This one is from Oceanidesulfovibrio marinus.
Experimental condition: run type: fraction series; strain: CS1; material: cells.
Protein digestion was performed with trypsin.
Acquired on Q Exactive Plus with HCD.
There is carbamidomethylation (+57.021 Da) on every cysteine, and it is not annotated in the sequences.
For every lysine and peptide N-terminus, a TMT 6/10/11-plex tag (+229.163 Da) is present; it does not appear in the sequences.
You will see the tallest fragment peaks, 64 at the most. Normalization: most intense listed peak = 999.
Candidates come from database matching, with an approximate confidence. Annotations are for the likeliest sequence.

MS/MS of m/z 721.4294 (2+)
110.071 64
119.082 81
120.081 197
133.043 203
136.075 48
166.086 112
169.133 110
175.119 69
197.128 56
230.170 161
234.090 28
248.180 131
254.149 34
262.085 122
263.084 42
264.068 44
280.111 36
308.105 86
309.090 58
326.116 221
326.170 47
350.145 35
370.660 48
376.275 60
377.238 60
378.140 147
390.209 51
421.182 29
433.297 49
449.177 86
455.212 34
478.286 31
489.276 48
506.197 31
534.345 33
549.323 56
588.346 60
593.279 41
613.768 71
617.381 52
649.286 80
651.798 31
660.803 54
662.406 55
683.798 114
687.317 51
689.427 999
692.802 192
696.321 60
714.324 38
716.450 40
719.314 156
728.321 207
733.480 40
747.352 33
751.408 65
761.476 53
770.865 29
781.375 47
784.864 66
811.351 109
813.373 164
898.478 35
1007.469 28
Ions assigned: y1 +K (376.275), y2 +G (433.297), y3 +T (534.345), b1 +F (377.238), b2 +T (478.286), b3 +A (549.323), b4 +L (662.406), b5 +V (761.476), y4-64 (617.381), y5-64 (716.450), a5 (733.480), prec-64(2+) (689.427), F immonium (120.081), cleaved tag (230.170)
Peptide: FTALVM[+15.9949]TGK - 0.90
Chemical formula: C60[13C]8H114N12[15N]2O17S
Calculated monoisotopic mass: 1440.8416 Da
Backbone bonds with an ion: 8 of 8
From protein: Deoxyhypusine synthase (DQK91_21460, A0A6P1ZAN3)
Location: 194-202
Species: Oceanidesulfovibrio marinus
Measured neutral mass: 1440.844 Da